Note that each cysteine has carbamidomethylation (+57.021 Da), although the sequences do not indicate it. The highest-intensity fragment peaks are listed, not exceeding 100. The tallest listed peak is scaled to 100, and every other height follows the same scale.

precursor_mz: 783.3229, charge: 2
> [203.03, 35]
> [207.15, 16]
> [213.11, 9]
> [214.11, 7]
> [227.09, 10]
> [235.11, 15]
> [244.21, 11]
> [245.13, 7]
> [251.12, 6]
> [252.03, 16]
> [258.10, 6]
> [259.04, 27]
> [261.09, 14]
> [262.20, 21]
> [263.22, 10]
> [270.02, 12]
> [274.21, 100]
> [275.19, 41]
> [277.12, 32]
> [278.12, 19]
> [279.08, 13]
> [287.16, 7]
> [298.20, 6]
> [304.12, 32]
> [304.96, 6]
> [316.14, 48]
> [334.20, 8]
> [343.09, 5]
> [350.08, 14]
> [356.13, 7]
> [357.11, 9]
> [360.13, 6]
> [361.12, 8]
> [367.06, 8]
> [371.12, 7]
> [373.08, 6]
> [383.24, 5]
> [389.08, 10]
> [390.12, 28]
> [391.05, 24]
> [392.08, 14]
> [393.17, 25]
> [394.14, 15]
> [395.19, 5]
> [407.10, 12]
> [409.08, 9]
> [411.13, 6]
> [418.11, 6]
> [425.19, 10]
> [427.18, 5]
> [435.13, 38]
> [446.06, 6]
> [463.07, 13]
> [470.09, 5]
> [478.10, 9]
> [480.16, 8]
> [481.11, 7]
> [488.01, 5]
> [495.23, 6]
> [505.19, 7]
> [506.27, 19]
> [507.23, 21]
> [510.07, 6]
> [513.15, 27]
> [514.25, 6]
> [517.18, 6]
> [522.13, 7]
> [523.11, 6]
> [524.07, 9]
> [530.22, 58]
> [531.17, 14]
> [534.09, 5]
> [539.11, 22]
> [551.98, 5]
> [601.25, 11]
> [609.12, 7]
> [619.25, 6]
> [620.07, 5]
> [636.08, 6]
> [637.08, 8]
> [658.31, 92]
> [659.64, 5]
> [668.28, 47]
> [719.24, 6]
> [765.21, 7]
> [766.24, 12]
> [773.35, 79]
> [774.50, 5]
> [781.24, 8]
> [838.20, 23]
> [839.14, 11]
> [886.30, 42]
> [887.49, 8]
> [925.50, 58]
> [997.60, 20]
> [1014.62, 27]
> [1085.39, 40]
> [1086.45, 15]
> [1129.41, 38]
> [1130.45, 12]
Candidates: {"EM(ox)GFCSGIENYSR": "99%"}
Modified residues: oxidation on M2 | Calculated monoisotopic mass: 1564.6286 Da | Bonds covered: 10 of 12 | From protein: UvrABC system protein B (uvrB, P37954) | Protein positions: 299-311 | Observed mass: 1564.631 Da | Order not fixed by the main ion series: E1-M2, S12-R13
Peak annotations:
y2-H2O: 244.21
b2-H2O: 259.04
y2: 262.20
b2: 277.12
b3-H2O: 316.14
b3: 334.20
y3-H2O: 407.10
y3: 425.19
b4-H2O: 463.07
y4-NH3: 522.13
y4: 539.11
y5: 668.28
y6: 781.24
y7: 838.20
y7 iso1: 839.14
y8: 925.50
y9: 1085.39
y9 iso1: 1086.45

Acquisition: Sample: Bacillus subtilis subsp. subtilis NCIB 3610 = ATCC 6051 = DSM 10. Recorded for this sample: strain: NCIB 3610; material: pellicle biofilm cells; time: 28 h. The protein sample was treated with trypsin for digestion. Acquired with HCD fragmentation. Fragment m/z values are accurate only to about 0.5.